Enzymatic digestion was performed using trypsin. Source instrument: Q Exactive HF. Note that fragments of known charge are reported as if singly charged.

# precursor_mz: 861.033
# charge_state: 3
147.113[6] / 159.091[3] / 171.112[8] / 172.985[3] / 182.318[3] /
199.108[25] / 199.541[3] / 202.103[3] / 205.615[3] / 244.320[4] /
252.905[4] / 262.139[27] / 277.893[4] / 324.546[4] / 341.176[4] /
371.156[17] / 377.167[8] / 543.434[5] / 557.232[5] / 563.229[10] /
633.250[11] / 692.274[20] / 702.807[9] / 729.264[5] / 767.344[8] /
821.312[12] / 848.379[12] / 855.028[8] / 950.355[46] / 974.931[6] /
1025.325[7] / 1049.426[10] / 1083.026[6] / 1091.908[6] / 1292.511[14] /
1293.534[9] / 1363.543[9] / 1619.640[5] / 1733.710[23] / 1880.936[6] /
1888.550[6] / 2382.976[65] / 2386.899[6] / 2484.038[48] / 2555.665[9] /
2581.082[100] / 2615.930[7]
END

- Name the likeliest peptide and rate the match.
  PTGDFDSKPSWADQVEEEGEDDK
Posterior probability: 99%
Runners-up: none close

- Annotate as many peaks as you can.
  y1 at 147.113 | y2 at 262.139 | y3 at 377.167 | y5 at 563.229 | y6 at 692.274 | y7 at 821.312 | y8 at 950.355 | y9 at 1049.426 | y11 at 1292.511 | y12 at 1363.543 | y15 at 1733.710 | y17^2 at 974.931 | y21 at 2382.976 | y22 at 2484.038 | b2 at 199.108 | b4 at 371.156 | b6 at 633.250 | b8 at 848.379 | b13^2 at 702.807 | y14-NH3 at 1619.640 | a2 at 171.112 | parent-H2O^3 at 855.028 | parent at 2581.082 | int(PSWAD) at 557.232 | immonium W at 159.091

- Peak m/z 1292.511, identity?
  m/z 1292.511 is labelled y11, which refers to the last 11 residues (DQVEEEGEDDK), charge 1+.

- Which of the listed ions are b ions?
  b2, b4, b6, b8 and b13.